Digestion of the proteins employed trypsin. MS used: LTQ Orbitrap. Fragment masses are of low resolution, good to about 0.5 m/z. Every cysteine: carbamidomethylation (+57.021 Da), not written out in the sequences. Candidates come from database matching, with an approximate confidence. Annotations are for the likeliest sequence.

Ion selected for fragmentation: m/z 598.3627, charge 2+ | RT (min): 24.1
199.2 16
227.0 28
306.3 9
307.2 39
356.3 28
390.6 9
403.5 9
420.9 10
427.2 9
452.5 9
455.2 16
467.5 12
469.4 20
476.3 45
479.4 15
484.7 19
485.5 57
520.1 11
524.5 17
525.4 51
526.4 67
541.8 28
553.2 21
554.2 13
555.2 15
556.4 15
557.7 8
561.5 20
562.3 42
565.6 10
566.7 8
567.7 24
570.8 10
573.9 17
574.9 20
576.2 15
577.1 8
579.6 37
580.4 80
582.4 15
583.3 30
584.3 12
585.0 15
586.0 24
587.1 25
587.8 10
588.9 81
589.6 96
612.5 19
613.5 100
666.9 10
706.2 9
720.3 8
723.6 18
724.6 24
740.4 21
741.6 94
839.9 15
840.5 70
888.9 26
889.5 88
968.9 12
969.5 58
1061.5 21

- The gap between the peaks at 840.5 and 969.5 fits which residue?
  Taking the difference yields 129.0, in agreement with glutamate (E), residue mass 129.0.

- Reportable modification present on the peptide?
  Yep: a heavy SILAC label on R8 and a heavy SILAC label on K11.

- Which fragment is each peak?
  613.5 [y6] | 589.6 [parent-H2O^2] | 741.6 [y7] | 889.5 [b8] | 840.5 [y8] | 969.5 [y9] | 485.5 [y9^2] | 307.2 [y3] | 583.3 [b5] | 356.3 [b3] | 469.4 [y4] | 199.2 [a2] | 455.2 [b4] | 556.4 [y5] | 584.3 [b5 iso1] | 420.9 [y8^2] | 427.2 [a4]

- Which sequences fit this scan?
  LLEVQGSR[Label:13C(6)]PGK[Label:13C(6)] - 0.99

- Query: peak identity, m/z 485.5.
  Assignment for m/z 485.5: y9^2, i.e. the last 9 residues (EVQGSRPGK), charge 2+.